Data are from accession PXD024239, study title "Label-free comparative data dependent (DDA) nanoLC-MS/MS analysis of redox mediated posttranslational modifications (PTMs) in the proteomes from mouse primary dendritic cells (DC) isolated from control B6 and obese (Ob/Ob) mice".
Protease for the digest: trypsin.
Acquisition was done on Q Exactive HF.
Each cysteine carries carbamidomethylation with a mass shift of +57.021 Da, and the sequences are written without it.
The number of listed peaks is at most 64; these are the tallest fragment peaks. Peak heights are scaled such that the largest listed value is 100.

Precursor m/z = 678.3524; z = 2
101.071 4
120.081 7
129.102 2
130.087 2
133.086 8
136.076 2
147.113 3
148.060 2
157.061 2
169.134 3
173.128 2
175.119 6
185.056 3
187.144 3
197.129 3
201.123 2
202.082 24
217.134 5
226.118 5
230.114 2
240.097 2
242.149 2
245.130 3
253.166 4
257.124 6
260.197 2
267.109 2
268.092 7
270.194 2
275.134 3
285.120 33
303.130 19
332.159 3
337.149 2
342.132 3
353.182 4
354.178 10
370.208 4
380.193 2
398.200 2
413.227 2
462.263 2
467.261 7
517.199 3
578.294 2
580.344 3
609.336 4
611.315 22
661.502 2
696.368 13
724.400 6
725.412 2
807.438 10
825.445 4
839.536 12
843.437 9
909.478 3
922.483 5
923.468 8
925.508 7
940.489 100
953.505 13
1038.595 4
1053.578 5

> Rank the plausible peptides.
{"SNTLPFSFSSLR": "high, 99%"}

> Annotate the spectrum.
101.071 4 ?
120.081 7 immonium F
129.102 2 ?
130.087 2 ?
133.086 8 ?
136.076 2 ?
147.113 3 ?
148.060 2 ?
157.061 2 ?
169.134 3 ?
173.128 2 SL-CO internal
175.119 6 y1
185.056 3 b2-NH3
187.144 3 ?
197.129 3 ?
201.123 2 SL internal
202.082 24 b2
217.134 5 PF-CO internal
226.118 5 ?
230.114 2 ?
240.097 2 ?
242.149 2 ?
245.130 3 PF internal
253.166 4 ?
257.124 6 ?
260.197 2 ?
267.109 2 ?
268.092 7 ?
270.194 2 y2-H2O
275.134 3 a3
285.120 33 b3-H2O
303.130 19 b3
332.159 3 PFS internal
337.149 2 ?
342.132 3 ?
353.182 4 ?
354.178 10 ?
370.208 4 ?
380.193 2 ?
398.200 2 b4-H2O
413.227 2 ?
462.263 2 y4
467.261 7 ?
517.199 3 ?
578.294 2 ?
580.344 3 ?
609.336 4 y5
611.315 22 ?
661.502 2 ?
696.368 13 y6
724.400 6 ?
725.412 2 ?
807.438 10 ?
825.445 4 ?
839.536 12 ?
843.437 9 y7
909.478 3 ?
922.483 5 y8-H2O
923.468 8 y8-NH3
925.508 7 ?
940.489 100 y8
953.505 13 ?
1038.595 4 ?
1053.578 5 y9

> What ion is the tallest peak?
The peak at m/z 940.489 is the ion y8, which here means the last 8 residues (PFSFSSLR), charge 1+.

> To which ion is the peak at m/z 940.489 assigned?
m/z 940.489 = y8; the last 8 residues (PFSFSSLR), charge 1+.

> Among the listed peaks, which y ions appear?
y1, y4, y5, y6, y7, y8 and y9.